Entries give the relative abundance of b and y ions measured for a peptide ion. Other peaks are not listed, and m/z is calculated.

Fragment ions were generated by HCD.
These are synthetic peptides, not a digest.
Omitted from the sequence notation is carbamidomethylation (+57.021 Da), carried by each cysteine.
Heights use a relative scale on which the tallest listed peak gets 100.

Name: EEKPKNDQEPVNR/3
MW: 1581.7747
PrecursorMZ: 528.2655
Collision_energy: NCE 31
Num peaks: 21
175.119 3 y1
243.145 31 y4^2
259.092 3 b2
289.162 5 y2
371.696 2 y6^2
388.230 6 y3
421.206 4 b7^2
485.283 100 y4
549.757 3 b9^2
550.278 5 y9^2
598.805 47 y10^2
614.326 19 y5
662.852 15 y11^2
726.378 2 b6
727.373 2 y12^2
742.384 9 y6
841.405 2 b7
857.411 3 y7
969.464 1 b8
971.454 4 y8
1098.506 2 b9

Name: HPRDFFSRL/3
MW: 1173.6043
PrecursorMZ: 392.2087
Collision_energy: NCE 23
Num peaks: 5
253.627 4 b4^2
375.235 3 y3
519.280 100 y8^2
522.303 2 y4
669.372 2 y5

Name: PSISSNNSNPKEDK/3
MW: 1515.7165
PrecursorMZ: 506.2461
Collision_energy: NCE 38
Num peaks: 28
147.113 23 y1
185.092 64 b2
262.140 40 y2
298.176 10 b3
308.669 10 y5^2
365.690 1 y6^2
385.208 10 b4
391.182 27 y3
409.206 2 y7^2
466.228 3 y8^2
472.240 3 b5
519.277 15 y4
523.249 7 y9^2
566.765 7 y10^2
586.283 7 b6
610.281 16 y11^2
616.330 100 y5
666.823 1 y12^2
700.326 4 b7
710.339 2 y13^2
730.373 16 y6
787.358 2 b8
817.405 20 y7
901.401 1 b9
931.448 14 y8
1045.491 9 y9
1132.523 9 y10
1219.555 18 y11

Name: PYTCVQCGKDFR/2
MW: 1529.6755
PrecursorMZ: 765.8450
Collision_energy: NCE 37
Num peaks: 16
175.119 17 y1
261.123 28 b2
322.187 100 y2
362.171 12 b3
437.214 3 y3
522.202 6 b4
565.309 2 y4
585.263 4 y9^2
622.331 11 y5
635.787 4 y10^2
782.361 16 y6
910.420 21 y7
1009.488 20 y8
1169.519 18 y9
1270.567 28 y10
1433.630 7 y11

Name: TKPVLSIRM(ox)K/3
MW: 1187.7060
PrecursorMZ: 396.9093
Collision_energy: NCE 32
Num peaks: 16
147.113 10 y1
230.150 25 b2
294.148 3 y2
325.686 4 y5^2
382.228 21 y6^2
426.271 2 b4
431.763 14 y7^2
448.290 38 b8^2
450.249 7 y3
480.289 67 y8^2
544.336 2 y9^2
563.333 10 y4
650.365 54 y5
763.449 100 y6
862.518 24 y7
895.572 1 b8

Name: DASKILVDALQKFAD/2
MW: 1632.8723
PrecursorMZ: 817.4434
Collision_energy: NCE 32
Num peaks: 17
187.071 24 b2
274.103 24 b3
402.198 60 b4
480.245 78 y4
515.282 100 b5
628.366 69 b6
715.406 50 b13^2
727.435 42 b7
750.925 18 b14^2
842.462 26 b8
907.452 30 y8
913.499 20 b9
1006.520 30 y9
1026.583 39 b10
1119.604 67 y10
1154.642 41 b11
1232.688 31 y11

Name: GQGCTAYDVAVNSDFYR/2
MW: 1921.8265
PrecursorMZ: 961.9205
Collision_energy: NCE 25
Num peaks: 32
175.119 11 y1
186.087 14 b2
243.109 8 b3
338.182 8 y2
403.139 12 b4
485.251 14 y3
504.187 7 b5
575.224 15 b6
600.278 8 y4
687.310 19 y5
738.288 10 b7
801.353 75 y6
840.870 5 y14^2
853.315 11 b8
869.380 8 y15^2
900.421 49 y7
933.410 2 y16^2
952.383 18 b9
971.458 100 y8
1023.420 12 b10
1070.526 33 y9
1122.488 13 b11
1185.553 66 y10
1236.531 3 b12
1323.563 1 b13
1348.617 66 y11
1419.654 33 y12
1438.590 2 b14
1520.702 25 y13
1585.659 1 b15
1680.732 6 y14
1737.754 8 y15

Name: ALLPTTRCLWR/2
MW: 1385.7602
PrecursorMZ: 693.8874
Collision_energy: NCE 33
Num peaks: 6
175.119 100 y1
185.128 86 b2
545.285 57 y8^2
601.827 29 y9^2
1089.562 14 y8
1212.656 29 b10